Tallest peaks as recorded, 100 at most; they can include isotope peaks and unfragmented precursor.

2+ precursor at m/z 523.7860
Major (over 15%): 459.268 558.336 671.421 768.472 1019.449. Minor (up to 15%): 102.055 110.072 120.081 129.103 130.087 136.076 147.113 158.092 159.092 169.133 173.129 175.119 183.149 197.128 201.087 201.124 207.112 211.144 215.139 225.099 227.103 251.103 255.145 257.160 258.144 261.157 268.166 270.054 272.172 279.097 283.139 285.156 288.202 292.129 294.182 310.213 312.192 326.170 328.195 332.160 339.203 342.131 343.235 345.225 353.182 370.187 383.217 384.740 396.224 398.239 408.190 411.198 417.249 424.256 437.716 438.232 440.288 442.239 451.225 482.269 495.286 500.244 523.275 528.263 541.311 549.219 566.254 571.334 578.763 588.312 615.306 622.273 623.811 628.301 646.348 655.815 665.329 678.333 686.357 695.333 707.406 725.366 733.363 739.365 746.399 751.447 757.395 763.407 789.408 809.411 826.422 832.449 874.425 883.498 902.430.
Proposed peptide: YDPLVNAVR
Confidence in the match: near certain, 99%
Formula: C47H75N13O14; Calculated mass: 1045.5556 Da; Matched intensity: 58%; Measured neutral mass: 1045.557 Da
Labelled peaks:
immonium Y	136.08
y1-NH3	158.09
y1	175.12
PL-CO internal	183.15
PL internal	211.14
a2	251.10
y2-NH3	257.16
b2	279.10
VNA internal	285.16
PLV internal	310.21
DPL internal	326.17
y3-NH3	328.20
y3	345.23
y7++	384.74
LVNA internal	398.24
PLVN internal	424.26
y4-NH3	442.24
y4	459.27
y5-NH3	541.31
y5	558.34
y6	671.42
y7-NH3	751.45
y7	768.47
y8	883.50

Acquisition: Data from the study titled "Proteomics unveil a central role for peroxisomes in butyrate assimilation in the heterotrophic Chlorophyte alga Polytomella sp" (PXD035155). The biological material was derived from Polytomella sp. SAG 198.80. Conditions of this sample: strain: SAG 198.80; material: cells; medium: HBP medium with butyrate (1 gC/L); time: exponential growth phase. The protease here was trypsin. The instrument in this experiment was Q Exactive HF.